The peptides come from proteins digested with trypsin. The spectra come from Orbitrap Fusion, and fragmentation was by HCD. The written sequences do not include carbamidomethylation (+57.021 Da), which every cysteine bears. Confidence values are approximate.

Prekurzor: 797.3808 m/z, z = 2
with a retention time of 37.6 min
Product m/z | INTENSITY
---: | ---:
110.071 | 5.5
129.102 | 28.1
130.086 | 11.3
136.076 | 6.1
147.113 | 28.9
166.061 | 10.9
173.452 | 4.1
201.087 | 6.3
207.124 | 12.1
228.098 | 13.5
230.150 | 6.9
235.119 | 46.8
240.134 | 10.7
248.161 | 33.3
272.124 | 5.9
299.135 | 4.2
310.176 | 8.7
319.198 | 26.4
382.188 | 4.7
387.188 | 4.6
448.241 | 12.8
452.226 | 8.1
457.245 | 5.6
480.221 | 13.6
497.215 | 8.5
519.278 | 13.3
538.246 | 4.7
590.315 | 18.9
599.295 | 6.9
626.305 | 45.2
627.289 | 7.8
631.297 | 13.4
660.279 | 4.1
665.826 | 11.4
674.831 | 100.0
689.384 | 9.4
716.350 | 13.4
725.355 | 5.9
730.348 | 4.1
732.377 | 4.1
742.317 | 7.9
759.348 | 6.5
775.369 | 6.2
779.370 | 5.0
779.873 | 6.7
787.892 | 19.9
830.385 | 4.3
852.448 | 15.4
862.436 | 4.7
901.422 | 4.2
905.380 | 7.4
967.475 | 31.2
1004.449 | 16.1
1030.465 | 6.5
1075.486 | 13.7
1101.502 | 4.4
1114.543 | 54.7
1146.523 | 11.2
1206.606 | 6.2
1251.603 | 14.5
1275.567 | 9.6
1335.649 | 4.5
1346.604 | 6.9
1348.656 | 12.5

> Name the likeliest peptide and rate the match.
GSTPHFDYVAAEATK
Estimated confidence: 99%

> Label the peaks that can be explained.
110.071: Imm-H | 129.102: y1-H2O | 130.086: y1-NH3 | 136.076: Imm-Y | 147.113: y1 | 201.087: int(AE) | 207.124: int(PH-CO) | 228.098: b3-H2O | 230.150: y2-H2O | 235.119: int(PH) | 248.161: y2 | 272.124: int(AAE) | 319.198: y3 | 382.188: int(PHF) | 448.241: y4 | 452.226: a5 | 480.221: b5 | 497.215: int(PHFD) | 519.278: y5 | 538.246: b10^2 | 590.315: y6 | 599.295: a6 | 626.305: y11^2 | 627.289: b6 | 660.279: int(PHFDY) | 665.826: y12-H2O^2 | 674.831: y12^2 | 689.384: y7 | 716.350: y13-H2O^2 | 725.355: y13^2 | 742.317: b7 | 759.348: int(PHFDYV) | 852.448: y8 | 905.380: b8 | 967.475: y9 | 1004.449: b9 | 1075.486: b10 | 1114.543: y10 | 1146.523: b11 | 1251.603: y11 | 1275.567: b12 | 1346.604: b13 | 1348.656: y12
Apparently also in the isolation window: EKESEKYLEFYK [z=2] - 310.176: y2 | 387.188: b3 | 457.245: y3 | 862.436: y6 | 1206.606: y9 | 1335.649: y10